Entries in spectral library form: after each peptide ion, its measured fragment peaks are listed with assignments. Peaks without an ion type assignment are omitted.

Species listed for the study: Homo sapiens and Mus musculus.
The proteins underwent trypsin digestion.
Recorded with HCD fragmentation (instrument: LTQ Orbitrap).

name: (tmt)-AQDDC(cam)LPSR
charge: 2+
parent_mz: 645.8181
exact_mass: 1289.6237
# mz	Relative	assignment
659.320	999	b4
632.317	904	y5
342.177	718	y3-NH3
819.350	619	b5
175.119	505	y1
230.170	505	whole tag
747.344	486	y6
791.355	397	a5
544.293	376	b3
359.203	340	y3
904.439	244	a6
245.124	195	y2-NH3
301.207	194	b1
429.267	179	b2
932.434	179	b6
133.043	156	imm C(cam)
273.212	153	a1
185.092	130	int. PS
472.287	116	y4
158.092	108	y1-NH3
990.429	105	y8
359.120	101	int. QDD
862.370	83	y7
157.097	78	int. PS-CO
636.813	69	parent-H2O^2+
112.087	68	imm R-NH3
276.064	67	int. DC(cam)
614.307	63	y5-H2O
391.092	55	int. DDC(cam)
519.150	47	int. QDDC(cam)
729.334	46	y6-H2O
401.271	44	a2
615.291	41	y5-NH3
455.261	41	y4-NH3
244.092	40	int. QD
341.193	40	y3-H2O
262.151	38	y2
973.403	37	y8-NH3
527.267	34	b3-NH3
Conf.: 0.99

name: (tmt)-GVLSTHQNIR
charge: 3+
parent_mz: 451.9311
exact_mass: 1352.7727
# mz	Relative	assignment
110.071	999	imm H
230.170	606	whole tag
386.260	519	b2
175.119	458	y1
530.303	314	y4
499.343	267	b3
590.334	266	b9^2+
287.191	218	b1
358.265	211	a2
586.376	206	b4
158.092	129	y1-NH3
667.362	128	y5
568.365	127	b4-H2O
513.277	98	y4-NH3
669.412	92	b5-H2O
659.427	79	a5
402.245	76	y3
288.203	72	y2
687.422	71	b5
Conf.: 0.99

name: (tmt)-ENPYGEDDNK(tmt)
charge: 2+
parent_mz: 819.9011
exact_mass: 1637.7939
# mz	Relative	assignment
230.169	999	whole tag
359.212	426	b1
473.255	380	b2
490.318	357	y2
331.217	282	a1
445.260	188	a2
906.434	171	y6
376.275	144	y1
1166.549	139	y8
605.344	137	y3
570.307	121	b3
705.375	119	a4
720.371	87	y4
733.370	79	b4
1149.488	76	b8
1069.495	68	y7
1034.459	65	b7
233.128	58	int. PY-CO
790.391	54	b5
473.292	51	y2-NH3
891.438	40	a6
456.228	38	b2-NH3
919.433	37	b6
849.413	35	y5
136.075	35	imm Y
1280.588	33	y9
562.213	30	int. PYGED
677.238	26	int. PYGEDD
716.344	25	b4-NH3
318.143	24	int. PYG
811.390	24	parent-NH3^2+
447.187	22	int. PYGE
261.123	22	int. PY
1148.536	21	y8-H2O
888.423	20	y6-H2O
Conf.: 0.99

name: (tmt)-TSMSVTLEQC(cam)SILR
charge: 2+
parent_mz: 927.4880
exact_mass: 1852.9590
# mz	Relative	assignment
230.170	999	whole tag
175.118	242	y1
836.438	131	b6
636.323	100	b4
735.391	92	b5
331.218	74	b1
776.408	67	y6
418.250	64	b2
1078.564	61	b8
549.290	60	b3
1119.583	58	y9
303.223	57	a1
949.523	49	b7
1305.681	47	y11
158.092	45	y1-NH3
818.425	44	b6-H2O
918.480	39	parent-H2O^2+
1523.755	38	y13
Conf.: 0.99

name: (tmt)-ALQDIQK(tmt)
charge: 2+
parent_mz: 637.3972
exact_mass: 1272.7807
# mz	Relative	assignment
657.377	999	b4
230.170	975	whole tag
301.207	504	b1
617.418	372	y3
376.276	318	y1
504.334	286	y2
414.291	264	b2
273.212	234	a1
542.350	191	b3
770.461	184	b5
732.445	182	y4
973.588	142	y6
860.503	132	y5
898.520	128	b6
386.296	112	a2
357.176	94	int. LQD
487.307	64	y2-NH3
514.355	64	a3
843.478	57	y5-NH3
742.466	54	a5
244.092	53	int. QD
628.885	41	parent-NH3^2+
242.149	39	int. LQ
486.324	31	y2-H2O
870.525	28	a6
640.350	25	b4-NH3
842.492	23	y5-H2O
Conf.: 0.99

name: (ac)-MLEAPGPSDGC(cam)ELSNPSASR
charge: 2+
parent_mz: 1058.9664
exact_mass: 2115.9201
# mz	Relative	assignment
287.142	999	b2
517.272	993	y5
243.134	829	int. LE
1178.527	819	y11 isotope
1177.523	716	y11
718.346	453	y7
831.430	408	y8
175.119	370	y1
155.081	297	int. PG
631.315	280	y6
454.193	280	int. PGPSD
500.246	246	y5-NH3
416.184	239	b3
357.140	215	int. GPSD
1534.659	208	y15 isotope
960.473	199	y9
262.151	192	y2
300.119	178	int. PSD
215.139	174	int. LE-CO
185.092	159	int. PS
1292.550	153	y12
1379.581	153	y13
1630.707	144	y16
157.097	141	int. PS-CO
1120.503	133	y10
174.058	129	b1
614.288	120	y6-NH3
333.188	120	y3
1533.655	117	y15
167.081	113	int. PS-H2O
339.166	105	int. PGPS
158.092	104	y1-NH3
282.108	101	int. PSD-H2O
245.124	94	y2-NH3
238.118	91	int. PSA-H2O
623.285	88	b6-H2O
1476.635	86	y14
646.213	79	int. PSDGC(cam)E
420.220	79	y4
347.102	78	int. GC(cam)E
256.129	77	int. PSA
314.171	77	int. LEA
224.103	75	int. GPS-H2O
499.261	75	y5-H2O
242.113	69	int. GPS
169.097	65	int. AP
316.161	63	y3-NH3
Conf.: 0.99